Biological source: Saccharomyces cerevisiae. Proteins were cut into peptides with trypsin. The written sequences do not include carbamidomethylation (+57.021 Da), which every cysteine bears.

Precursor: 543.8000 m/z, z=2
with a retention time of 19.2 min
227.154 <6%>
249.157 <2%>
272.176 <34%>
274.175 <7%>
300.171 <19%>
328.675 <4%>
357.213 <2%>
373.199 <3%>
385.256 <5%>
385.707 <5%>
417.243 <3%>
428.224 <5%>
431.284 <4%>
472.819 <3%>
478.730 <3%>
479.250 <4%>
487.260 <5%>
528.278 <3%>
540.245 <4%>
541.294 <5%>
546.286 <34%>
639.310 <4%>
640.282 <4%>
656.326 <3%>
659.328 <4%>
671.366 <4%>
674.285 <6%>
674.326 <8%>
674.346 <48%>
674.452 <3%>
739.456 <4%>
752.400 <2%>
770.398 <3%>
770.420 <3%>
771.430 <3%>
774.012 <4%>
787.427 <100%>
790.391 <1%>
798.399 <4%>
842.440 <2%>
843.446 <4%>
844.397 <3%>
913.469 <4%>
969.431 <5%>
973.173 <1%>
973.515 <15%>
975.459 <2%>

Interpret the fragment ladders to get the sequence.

The 2+ precursor ion, m/z 543.8000, has neutral mass 1085.585 Da.

y ladder (C-terminus first), start = water + proton (19.018):
y ion 417.243: +398.225 = a gap, left open
y ion 546.286: +129.043 = E
y ion 674.346: +128.060 = Q
y ion 787.427: +113.081 = L/I
y ion 973.515: +186.088 = W
From the final y ion to the full peptide (MH+): 113.08 = L/I

Combined: LWLQE{398.225}. These steps give only the mass of each gap. L = Leu or Ile.

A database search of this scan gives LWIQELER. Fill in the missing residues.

LER accounts for the 398.225 gap (calc. 398.228).
Total: 1085.587 Da calculated, 1085.585 Da from the precursor.

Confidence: near certain
Annotation: 417.24: y3, 546.29: y4, 674.35: y5, 787.43: y6, 973.52: y7, 487.26: y7^2+, 300.17: b2, 528.28: y4-H2O, 656.33: y5-H2O, 328.68: y5-H2O^2+, 770.40: y6-NH3, 385.71: y6-NH3^2+, 272.18: a2, 385.26: a3